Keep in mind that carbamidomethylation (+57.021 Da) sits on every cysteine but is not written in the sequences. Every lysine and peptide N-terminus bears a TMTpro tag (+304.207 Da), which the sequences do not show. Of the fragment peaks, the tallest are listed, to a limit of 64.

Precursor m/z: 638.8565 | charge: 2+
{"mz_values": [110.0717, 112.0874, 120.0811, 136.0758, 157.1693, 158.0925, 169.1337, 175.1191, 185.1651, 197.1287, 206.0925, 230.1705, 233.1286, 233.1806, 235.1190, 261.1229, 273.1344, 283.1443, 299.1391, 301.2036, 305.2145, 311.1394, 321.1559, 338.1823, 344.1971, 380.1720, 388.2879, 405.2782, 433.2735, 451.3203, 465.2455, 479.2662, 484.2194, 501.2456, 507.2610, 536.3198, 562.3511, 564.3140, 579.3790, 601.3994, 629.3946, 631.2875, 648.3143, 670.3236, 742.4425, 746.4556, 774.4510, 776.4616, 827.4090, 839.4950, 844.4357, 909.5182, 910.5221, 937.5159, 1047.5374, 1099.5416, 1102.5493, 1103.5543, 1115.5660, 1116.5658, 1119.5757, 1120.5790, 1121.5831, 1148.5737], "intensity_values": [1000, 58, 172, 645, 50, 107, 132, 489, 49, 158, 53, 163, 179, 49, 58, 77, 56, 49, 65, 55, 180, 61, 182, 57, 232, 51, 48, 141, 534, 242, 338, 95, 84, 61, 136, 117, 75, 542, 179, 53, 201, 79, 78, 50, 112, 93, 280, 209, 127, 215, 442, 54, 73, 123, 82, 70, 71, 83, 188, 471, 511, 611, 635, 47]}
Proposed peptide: QPVFYYR (99%)
Mods: only the fixed ones
Molecular formula: C56[13C]7H90N12[15N]2O14
Protein match: DnaJ homolog subfamily C member 1 (DNAJC1, Q96KC8)
Organism: Homo sapiens
Marked peaks: [(112.0874, "imm R-NH3"), (120.0811, "imm F"), (136.0758, "imm Y"), (158.0925, "y1-NH3"), (175.1191, "y1"), (305.2145, "tag ion"), (321.1559, "y2-NH3"), (338.1823, "y2"), (344.1971, "PVF internal"), (405.2782, "a1"), (433.2735, "b1"), (484.2194, "y3-NH3"), (501.2456, "y3"), (507.2610, "PVFY internal"), (601.3994, "a3"), (629.3946, "b3"), (631.2875, "y4-NH3"), (648.3143, "y4"), (670.3236, "PVFYY internal"), (776.4616, "b4"), (827.4090, "y6-NH3"), (844.4357, "y6")]

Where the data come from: The sample: organism: Homo sapiens; influenza A virus; strain: A549; material: cells; fraction: F13. The digesting enzyme was trypsin. The peptide ions were fragmented by HCD.